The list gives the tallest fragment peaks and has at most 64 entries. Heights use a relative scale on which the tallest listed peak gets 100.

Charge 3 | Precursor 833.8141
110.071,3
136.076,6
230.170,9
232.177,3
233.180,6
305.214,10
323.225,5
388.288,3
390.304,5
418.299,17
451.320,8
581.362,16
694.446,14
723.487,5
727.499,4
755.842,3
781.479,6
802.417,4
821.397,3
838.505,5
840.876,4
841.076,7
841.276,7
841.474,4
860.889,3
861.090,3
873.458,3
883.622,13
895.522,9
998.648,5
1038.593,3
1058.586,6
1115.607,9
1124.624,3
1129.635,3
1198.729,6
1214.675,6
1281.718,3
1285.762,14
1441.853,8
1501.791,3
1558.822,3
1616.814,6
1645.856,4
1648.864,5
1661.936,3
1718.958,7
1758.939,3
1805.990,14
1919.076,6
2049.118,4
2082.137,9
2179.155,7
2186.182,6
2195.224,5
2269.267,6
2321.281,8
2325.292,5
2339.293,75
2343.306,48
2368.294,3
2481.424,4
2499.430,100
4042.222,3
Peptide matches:
#1 (+304.21)-LYISGGYGVSAEDK(+304.21)K(+304.21), probability 0.99
Chemical formula: C95[13C]21H186N20[15N]6O33
Calculated monoisotopic mass: 2498.4202 Da
Share of listed intensity explained: 53%
Bonds covered: 13 of 14
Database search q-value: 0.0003
Protein match: Kelch-like family member 26 (Klhl26, A0ABK0LIM8)
Protein positions: 488-502
Protein's organism: Rattus norvegicus
Observed mass: 2498.420 Da
Order taken from the database: A11-E12
Ions assigned: y1 451.320, y2 883.622, y3 998.648, y5 1198.729, y6 1285.762, y8 1441.853, y10 1661.936, y11 1718.958, y12 1805.990, y13 1919.076, y14 2082.137, b1 418.299, b2 581.362, b3 694.446, b4 781.479, b5 838.505, b6 895.522, b7 1058.586, b8 1115.607, b9 1214.675, b12 1501.791, b13 1616.814, b14 2049.118, a1 390.304, parent 2499.430, imm(Y) 136.076, whole tag 305.214

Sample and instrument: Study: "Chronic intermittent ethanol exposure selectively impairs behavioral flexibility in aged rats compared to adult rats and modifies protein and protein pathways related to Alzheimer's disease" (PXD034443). The sample under study is from Rattus norvegicus. Experimental condition: material: hippocampus; time: aged (70 weeks old at start); tmt mix: ethanol gavage and water gavage rats; fraction: 13. Proteins were subjected to digestion with trypsin. Data acquired on Q Exactive HF.